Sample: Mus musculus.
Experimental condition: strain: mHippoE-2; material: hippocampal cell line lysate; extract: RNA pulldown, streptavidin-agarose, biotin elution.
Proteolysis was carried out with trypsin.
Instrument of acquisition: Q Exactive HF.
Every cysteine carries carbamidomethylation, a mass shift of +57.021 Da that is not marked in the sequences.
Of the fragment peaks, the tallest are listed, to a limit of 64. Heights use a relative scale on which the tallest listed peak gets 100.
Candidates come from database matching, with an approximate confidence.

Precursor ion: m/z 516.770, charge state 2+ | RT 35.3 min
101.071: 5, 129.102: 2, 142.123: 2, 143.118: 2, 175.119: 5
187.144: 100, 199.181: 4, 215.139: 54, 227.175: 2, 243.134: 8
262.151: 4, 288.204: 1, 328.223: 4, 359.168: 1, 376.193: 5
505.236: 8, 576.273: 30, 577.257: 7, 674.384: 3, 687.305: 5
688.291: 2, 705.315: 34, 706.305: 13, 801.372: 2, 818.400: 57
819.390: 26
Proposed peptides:
* TLLEAENSR	0.99
Modifications: none
Formula: C42H73N13O17
Monoisotopic mass: 1031.5247 Da
Backbone bonds with an ion: 7 of 8
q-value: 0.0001
Protein: Nestin (Nes, Q6P5H2)
Organism: Mus musculus
Order not fixed by the main ion series: T1-L2
Peak labels:
- y(1), 175.119
- a(2), 187.144
- internal-LL-28, 199.181
- b(2), 215.139
- internal-LL, 227.175
- internal-LE, 243.134
- y(2), 262.151
- b(3), 328.223
- y(3)-17, 359.168
- y(3), 376.193
- y(4), 505.236
- y(5), 576.273
- y(6)-18, 687.305
- y(6)-17, 688.291
- y(6), 705.315
- y(7)-17, 801.372
- y(7), 818.400